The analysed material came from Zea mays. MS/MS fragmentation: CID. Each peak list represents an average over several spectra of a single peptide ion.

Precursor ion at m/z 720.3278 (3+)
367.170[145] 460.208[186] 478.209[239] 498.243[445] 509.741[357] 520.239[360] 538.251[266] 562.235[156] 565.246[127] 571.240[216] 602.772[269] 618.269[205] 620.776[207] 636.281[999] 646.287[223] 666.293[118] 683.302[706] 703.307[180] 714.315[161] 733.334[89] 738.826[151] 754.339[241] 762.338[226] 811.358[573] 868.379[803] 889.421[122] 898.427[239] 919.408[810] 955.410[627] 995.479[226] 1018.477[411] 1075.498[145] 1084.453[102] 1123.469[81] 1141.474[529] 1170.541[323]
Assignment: HGPWSAPWVGESGGAYNSGSR
Confidence: 99%
Modified residues: none
Elemental formula: C95H131N29O30
Calculated monoisotopic mass: 2157.9617 Da
Matched intensity: 87%
Bond coverage: 13 of 20
Peak labels: 367.170 -> b7(2+) | 460.208 -> b8(2+) | 478.209 -> b4 | 509.741 -> b9(2+) | 520.239 -> y5 | 538.251 -> b10(2+) | 562.235 -> y12-18(2+) | 565.246 -> b5 | 571.240 -> y12(2+) | 602.772 -> b11(2+) | 618.269 -> b6-18 | 620.776 -> y13(2+) | 636.281 -> b6 | 646.287 -> b12(2+) | 683.302 -> y6 | 703.307 -> b14(2+) | 714.315 -> precursor-18(3+) | 733.334 -> b7 | 738.826 -> b15(2+) | 754.339 -> y7 | 762.338 -> y15(2+) | 811.358 -> y8 | 868.379 -> y9 | 919.408 -> b8 | 955.410 -> y10 | 1018.477 -> b9 | 1075.498 -> b10 | 1084.453 -> y11 | 1123.469 -> y12-18 | 1141.474 -> y12